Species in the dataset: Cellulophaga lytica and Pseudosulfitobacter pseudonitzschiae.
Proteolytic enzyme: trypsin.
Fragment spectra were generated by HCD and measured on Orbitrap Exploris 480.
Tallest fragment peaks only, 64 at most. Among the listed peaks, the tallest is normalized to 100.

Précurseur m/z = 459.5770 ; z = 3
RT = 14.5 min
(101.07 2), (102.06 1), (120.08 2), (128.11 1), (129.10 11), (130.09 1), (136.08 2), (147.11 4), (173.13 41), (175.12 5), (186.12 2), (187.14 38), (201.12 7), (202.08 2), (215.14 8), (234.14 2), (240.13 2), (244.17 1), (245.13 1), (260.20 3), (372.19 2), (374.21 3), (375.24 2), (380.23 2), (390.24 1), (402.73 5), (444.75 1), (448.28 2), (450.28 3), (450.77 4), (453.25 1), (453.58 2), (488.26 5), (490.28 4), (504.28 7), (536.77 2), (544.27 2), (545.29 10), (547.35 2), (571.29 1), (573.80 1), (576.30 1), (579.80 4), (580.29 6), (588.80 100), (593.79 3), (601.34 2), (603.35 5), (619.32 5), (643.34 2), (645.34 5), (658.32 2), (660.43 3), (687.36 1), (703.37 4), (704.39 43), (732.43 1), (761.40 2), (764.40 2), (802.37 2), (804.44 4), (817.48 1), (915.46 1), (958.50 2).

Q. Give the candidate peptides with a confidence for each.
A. {"SLSNSERVEISR": "high, 99%"}

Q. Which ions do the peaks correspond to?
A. 102.06 Imm-E, 173.13 a2, 175.12 y1, 201.12 b2, 202.08 int SN, 245.13 y2-NH3, 375.24 y3, 380.23 y6++, 444.75 y7++, 453.58 prec-H2O+++, 488.26 y8++, 504.28 y4, 536.77 y9-NH3++, 545.29 y9++, 579.80 y10-H2O++, 580.29 y10-NH3++, 588.80 y10++, 603.35 y5, 645.34 y11++, 958.50 y8-NH3

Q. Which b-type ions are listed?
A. b2.